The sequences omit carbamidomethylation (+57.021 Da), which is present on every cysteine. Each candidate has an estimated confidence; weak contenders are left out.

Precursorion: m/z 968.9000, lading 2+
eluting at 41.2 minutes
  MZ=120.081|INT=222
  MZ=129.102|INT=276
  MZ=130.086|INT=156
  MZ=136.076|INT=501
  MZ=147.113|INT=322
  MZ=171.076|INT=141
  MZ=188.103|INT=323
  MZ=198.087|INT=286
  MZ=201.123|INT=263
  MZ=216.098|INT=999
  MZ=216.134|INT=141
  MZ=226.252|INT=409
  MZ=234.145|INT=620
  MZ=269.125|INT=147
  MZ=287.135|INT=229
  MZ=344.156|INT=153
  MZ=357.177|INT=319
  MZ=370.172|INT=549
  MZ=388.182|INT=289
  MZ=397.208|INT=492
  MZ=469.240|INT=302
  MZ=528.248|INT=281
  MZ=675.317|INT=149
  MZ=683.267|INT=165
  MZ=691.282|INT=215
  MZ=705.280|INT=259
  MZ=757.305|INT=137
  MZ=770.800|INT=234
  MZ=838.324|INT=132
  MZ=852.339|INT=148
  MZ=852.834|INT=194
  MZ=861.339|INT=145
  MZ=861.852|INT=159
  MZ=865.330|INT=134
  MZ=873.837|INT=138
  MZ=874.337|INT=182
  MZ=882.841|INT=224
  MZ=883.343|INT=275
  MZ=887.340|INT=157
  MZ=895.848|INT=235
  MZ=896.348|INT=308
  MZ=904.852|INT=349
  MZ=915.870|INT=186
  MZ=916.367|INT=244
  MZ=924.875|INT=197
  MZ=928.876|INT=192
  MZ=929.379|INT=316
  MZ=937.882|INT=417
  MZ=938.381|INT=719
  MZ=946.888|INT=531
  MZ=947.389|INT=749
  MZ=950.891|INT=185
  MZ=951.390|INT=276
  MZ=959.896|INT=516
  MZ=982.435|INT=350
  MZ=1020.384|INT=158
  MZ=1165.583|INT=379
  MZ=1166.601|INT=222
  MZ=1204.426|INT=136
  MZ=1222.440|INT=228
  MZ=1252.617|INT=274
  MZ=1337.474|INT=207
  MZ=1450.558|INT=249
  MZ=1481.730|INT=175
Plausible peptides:
- NTATVLDSDGSYFMYSK plus a calcium ion in place of two protons (+37.947 Da), site not determined (probable, 90%)
Precursor neutral mass: 1935.785 Da
Ion assignments:
216.098	b2
234.145	y2
370.172	b4-H2O
959.896	p-H2O^2+
136.076	imm(Y)
397.208	y3
982.435	y8
188.103	a2
147.113	y1
469.240	b5-H2O
388.182	b4
198.087	b2-H2O
528.248	y4
129.102	y1-H2O
201.123	internal TV
1450.558	y12
287.135	b3
120.081	imm(F)
1337.474	y11
130.086	y1-NH3
675.317	y5
269.125	b3-H2O
216.134	y2-H2O

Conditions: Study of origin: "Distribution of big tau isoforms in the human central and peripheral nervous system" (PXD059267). The sample derives from Homo sapiens. Proteins were proteolysed with trypsin. Mass spectrometer Orbitrap Exploris 480, fragmentation HCD.